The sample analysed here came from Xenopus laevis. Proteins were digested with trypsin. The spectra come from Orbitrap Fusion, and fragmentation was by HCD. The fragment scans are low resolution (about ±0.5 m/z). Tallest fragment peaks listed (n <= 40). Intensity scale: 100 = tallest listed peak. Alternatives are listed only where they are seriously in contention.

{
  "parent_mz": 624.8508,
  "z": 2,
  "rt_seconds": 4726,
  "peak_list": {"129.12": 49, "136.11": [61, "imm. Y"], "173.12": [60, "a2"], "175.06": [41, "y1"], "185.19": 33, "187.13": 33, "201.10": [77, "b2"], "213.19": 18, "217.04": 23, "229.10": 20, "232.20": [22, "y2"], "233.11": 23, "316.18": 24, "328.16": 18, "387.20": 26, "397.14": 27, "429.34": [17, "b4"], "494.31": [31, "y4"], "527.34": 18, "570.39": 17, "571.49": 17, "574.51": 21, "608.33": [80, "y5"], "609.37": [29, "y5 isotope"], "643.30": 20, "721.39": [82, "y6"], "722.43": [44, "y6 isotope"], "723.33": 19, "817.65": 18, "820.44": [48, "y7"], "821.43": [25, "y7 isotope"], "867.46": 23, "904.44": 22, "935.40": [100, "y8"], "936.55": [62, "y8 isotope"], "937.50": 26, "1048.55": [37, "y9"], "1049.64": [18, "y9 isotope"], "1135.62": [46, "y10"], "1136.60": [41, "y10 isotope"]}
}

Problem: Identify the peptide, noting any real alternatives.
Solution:
* ISIDVLNYVGR (very high, 99%)